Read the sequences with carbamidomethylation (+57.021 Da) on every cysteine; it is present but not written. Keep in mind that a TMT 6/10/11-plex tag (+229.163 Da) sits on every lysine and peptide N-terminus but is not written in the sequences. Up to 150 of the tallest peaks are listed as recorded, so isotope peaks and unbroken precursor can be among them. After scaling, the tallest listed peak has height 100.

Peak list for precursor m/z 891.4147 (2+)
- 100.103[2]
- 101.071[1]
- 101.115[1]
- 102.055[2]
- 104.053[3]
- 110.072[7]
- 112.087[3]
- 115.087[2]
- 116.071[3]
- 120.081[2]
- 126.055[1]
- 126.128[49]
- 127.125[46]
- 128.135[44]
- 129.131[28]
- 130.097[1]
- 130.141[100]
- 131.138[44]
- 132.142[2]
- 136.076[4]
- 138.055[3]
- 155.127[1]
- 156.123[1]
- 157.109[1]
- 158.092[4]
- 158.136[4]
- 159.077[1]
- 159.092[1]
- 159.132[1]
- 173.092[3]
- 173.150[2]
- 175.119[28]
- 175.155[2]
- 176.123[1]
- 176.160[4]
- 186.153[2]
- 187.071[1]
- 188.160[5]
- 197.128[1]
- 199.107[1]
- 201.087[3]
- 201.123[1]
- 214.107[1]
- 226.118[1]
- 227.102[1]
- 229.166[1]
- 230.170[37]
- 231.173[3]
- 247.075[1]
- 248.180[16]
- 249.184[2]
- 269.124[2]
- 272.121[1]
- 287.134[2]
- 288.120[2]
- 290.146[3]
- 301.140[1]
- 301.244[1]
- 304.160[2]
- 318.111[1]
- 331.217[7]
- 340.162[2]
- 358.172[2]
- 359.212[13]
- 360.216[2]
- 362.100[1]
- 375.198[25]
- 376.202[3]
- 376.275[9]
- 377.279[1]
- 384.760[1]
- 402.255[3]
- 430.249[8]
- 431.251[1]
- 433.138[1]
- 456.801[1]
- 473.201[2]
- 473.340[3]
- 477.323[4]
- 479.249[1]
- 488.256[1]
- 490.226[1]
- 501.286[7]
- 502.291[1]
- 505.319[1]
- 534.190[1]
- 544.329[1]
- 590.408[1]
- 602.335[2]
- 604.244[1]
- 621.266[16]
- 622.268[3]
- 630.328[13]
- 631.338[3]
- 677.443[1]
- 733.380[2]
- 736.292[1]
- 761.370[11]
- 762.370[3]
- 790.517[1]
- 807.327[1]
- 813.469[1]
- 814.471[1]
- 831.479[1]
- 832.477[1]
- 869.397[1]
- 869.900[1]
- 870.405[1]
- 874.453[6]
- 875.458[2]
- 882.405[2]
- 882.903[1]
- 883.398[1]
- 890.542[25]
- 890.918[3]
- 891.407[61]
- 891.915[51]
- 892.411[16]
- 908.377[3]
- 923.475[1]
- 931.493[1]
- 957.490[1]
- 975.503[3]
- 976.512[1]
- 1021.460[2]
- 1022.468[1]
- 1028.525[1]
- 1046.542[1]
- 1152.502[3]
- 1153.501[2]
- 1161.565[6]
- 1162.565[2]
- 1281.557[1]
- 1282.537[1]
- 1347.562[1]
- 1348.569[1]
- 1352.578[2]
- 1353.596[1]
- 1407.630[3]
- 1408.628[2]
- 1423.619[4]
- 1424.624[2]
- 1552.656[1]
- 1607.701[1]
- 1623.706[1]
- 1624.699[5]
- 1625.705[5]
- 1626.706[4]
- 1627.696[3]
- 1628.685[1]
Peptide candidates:
  EAAEMLTADMDAER (near certain)
Mods: only the fixed ones | Calculated monoisotopic mass: 1780.8174 Da | Bonds covered: 13 of 13 | Source protein: Complement factor I (CFI, A0A3Q1MIF4) | Protein positions: 338-351 | Protein's organism: Bos taurus | Measured neutral mass: 1780.815 Da | Order not shown by the fragments: none
What each peak is: 130.141 tag reporter, 126.128 tag reporter, 127.125 tag reporter, 131.138 tag reporter, 128.135 tag reporter, 230.170 cleaved tag, 129.131 tag reporter, 175.119 y1, 375.198 y3, 621.266 y5, 359.212 b1, 630.328 b4, 761.370 b5, 430.249 b2, 331.217 a1, 501.286 b3, 1161.565 b9, 874.453 b6, 158.092 y1-NH3, 1423.619 y13, 1152.502 y10, 402.255 a2, 104.053 imm M, 762.370 b5 iso1, 622.268 y5 iso1, 231.173 cleaved tag iso1, 376.202 y3 iso1, 112.087 imm R-NH3, 1407.630 b11, 201.087 int(AE), 173.092 int(TA), 908.377 y8, 975.503 b7, 1162.565 b9 iso1, 882.405 parent-H2O^2, 602.335 a4, 1352.578 y12, 875.458 b6 iso1, 287.134 y2-NH3, 1424.624 y13 iso1, 1021.460 y9, 288.120 int(TAD), 132.142 tag reporter iso1, 1408.628 b11 iso1, 304.160 y2, 102.055 imm E, 358.172 y3-NH3, 360.216 b1 iso1, 1153.501 y10 iso1, 473.201 y4-NH3, 247.075 int(DM), 736.292 y6, 176.123 y1 iso1, 807.327 y7, 882.903 parent-H2O^2 iso1, 490.226 y4, 1607.701 b13, 187.071 int(AD), 318.111 int(ADM), 957.490 b7-H2O, 433.138 int(ADMD), 362.100 int(DMD), 1046.542 b8, 1028.525 b8-H2O, 976.512 b7 iso1, 431.251 b2 iso1, 1022.468 y9 iso1, 272.121 int(AAE), 157.109 y1-H2O, 604.244 y5-NH3, 159.077 int(AD-CO), 883.398 parent-H2O^2 iso2, 502.291 b3 iso1

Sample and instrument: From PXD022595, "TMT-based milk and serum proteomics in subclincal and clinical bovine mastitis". Source species: Bos taurus. Digestion: trypsin. Instrument | Q Exactive.